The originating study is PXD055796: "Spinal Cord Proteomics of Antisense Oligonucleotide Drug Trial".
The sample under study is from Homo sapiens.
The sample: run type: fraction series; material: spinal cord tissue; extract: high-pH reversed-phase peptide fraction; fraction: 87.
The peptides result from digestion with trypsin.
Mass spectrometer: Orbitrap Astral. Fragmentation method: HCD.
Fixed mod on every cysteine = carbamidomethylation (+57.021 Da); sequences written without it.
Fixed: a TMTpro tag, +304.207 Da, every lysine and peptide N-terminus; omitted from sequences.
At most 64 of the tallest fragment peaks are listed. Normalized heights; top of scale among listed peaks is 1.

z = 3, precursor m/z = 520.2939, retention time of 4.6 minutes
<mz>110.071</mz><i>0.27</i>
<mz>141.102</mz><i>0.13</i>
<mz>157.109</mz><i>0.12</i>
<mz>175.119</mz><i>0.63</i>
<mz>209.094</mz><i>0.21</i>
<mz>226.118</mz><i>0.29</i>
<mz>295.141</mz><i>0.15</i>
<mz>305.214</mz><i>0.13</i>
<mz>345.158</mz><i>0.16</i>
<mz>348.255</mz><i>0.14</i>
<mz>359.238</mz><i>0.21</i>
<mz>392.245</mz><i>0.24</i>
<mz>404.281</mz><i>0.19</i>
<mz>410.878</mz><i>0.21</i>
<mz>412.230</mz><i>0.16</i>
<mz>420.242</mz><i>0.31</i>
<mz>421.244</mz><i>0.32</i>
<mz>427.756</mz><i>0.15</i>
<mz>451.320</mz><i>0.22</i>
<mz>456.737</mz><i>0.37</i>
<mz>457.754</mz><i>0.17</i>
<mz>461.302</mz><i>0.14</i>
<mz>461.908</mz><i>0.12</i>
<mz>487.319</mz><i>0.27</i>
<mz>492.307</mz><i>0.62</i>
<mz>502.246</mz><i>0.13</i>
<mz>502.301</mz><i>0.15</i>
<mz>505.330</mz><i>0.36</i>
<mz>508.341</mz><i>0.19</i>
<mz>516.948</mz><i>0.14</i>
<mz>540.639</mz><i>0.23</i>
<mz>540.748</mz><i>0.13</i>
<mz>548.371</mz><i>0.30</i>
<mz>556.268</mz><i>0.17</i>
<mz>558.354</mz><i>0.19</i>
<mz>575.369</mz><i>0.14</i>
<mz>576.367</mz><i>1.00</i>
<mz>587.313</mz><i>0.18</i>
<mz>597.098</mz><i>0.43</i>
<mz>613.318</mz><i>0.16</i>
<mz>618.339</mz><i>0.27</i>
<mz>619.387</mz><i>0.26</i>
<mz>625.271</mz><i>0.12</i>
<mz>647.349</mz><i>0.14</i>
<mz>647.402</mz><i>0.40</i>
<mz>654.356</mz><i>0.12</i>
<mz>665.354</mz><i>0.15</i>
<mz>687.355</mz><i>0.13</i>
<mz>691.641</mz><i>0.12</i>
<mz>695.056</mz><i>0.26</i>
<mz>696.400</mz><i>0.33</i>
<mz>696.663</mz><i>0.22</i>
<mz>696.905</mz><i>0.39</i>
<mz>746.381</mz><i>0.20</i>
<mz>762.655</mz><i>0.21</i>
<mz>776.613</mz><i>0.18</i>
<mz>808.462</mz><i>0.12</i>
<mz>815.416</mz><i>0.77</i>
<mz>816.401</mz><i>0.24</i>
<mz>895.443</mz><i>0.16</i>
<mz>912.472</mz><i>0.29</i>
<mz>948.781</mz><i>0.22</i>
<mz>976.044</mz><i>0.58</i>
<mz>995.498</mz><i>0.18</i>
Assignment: VTAAPQS(-18.01)VCALR
Estimated probability: 0.90
Close rivals: n/a
Mods: dehydration on S7
Elemental formula: C61[13C]7H116N18[15N]2O19S
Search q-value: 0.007
Protein match: Alpha-2-macroglobulin (A2M, P01023)
Position in protein: 587-598
Taxon: Homo sapiens
Order not fixed by the main ion series: V8-C9, A10-L11
Peak assignments: 175.119 (y1 +R); 359.238 (y3 +AL); 618.339 (y5 +VC); 687.355 (y6 +S(-18.01)); 815.416 (y7 +Q); 912.472 (y8 +P); 456.737 (y8++); 404.281 (b1 +V); 505.330 (b2 +T); 576.367 (b3 +A); 647.402 (b4 +A); 157.109 (y1-H2O); 502.246 (y4-NH3); 895.443 (y8-NH3); 487.319 (b2-H2O); 558.354 (b3-H2O); 548.371 (a3); 295.141 (internal-PQS(-18.01)); 345.158 (internal-CAL); 625.271 (internal-PQS(-18.01)VCA); 305.214 (whole tag)